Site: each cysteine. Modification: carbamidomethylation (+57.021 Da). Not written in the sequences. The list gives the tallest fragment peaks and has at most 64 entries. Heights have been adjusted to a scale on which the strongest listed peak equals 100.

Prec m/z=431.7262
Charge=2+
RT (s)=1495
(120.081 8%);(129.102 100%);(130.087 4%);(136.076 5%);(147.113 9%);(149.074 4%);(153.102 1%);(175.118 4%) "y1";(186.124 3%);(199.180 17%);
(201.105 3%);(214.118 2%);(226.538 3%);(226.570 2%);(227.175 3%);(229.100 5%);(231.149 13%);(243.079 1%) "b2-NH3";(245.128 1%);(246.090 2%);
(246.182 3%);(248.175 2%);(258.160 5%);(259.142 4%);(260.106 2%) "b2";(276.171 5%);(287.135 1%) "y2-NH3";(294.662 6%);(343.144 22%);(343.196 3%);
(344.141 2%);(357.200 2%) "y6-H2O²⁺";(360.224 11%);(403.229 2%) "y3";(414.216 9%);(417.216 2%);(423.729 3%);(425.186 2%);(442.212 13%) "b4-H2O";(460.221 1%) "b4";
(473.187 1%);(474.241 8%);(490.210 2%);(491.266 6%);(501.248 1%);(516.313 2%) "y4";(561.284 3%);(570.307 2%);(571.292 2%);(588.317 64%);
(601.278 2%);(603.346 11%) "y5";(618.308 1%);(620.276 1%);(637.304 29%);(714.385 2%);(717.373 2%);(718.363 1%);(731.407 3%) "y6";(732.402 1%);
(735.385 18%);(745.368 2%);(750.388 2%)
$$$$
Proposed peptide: MQSIVER
Assignment confidence: 90%
Competing matches: -
Modifications: none; Formula: C35H63N11O12S; Monoisotopic mass: 861.4378 Da; Precursor error: +0.0 ppm; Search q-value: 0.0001; From protein: Uncharacterized stress-induced protein (Ferpe_1961, H9UER6); Residues: 164-170; Residues whose order the peaks leave open: V5-E6
Likely interfering peptide: KFPMNVK/2 at m/z 432.24, with y1 = 147.11 | y2 = 246.18 | b2 = 276.17 | y3 = 360.22 | y4 = 491.27 | y5 = 588.32 | b5 = 618.31 | b6 = 717.37 | y6 = 735.39

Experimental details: The sample derives from Fervidobacterium pennivorans DSM 9078. Recorded for this sample: strain: DSM 9078; genome: CP003260. The protease here was trypsin. The measurements were made on Orbitrap Exploris 480.